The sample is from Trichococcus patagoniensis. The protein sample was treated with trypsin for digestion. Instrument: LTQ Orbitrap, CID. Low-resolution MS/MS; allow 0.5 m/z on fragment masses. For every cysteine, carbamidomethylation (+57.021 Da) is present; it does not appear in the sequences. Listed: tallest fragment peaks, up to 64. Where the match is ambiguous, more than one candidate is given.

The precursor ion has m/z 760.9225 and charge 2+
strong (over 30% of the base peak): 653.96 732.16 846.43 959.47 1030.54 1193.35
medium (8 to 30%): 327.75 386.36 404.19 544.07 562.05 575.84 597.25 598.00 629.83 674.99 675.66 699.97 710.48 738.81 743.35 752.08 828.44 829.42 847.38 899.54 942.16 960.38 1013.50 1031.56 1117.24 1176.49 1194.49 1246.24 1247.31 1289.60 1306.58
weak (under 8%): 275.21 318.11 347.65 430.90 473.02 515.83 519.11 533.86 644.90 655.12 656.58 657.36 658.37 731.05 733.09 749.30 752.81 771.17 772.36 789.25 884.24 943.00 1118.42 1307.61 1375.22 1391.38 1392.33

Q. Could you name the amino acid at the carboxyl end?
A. Lysine (K).

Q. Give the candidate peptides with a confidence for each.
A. {"TLLYAINGGVDEKK": 0.99}

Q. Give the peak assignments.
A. 275.21: y2; 404.19: y3; 473.02: b4-H2O; 515.83: y10++; 519.11: y4; 544.07: b5-H2O; 562.05: b5; 597.25: y11++; 653.96: y12++; 674.99: y6 or b6; 710.48: y13++; 732.16: y7; 733.09: y7 iso1; 771.17: b7-H2O; 789.25: b7; 846.43: y8 or b8; 959.47: y9; 960.38: y9 iso1; 1030.54: y10; 1031.56: y10 iso1; 1117.24: b11; 1118.42: b11 iso1; 1193.35: y11; 1194.49: y11 iso1; 1246.24: b12; 1247.31: b12 iso1; 1306.58: y12; 1307.61: y12 iso1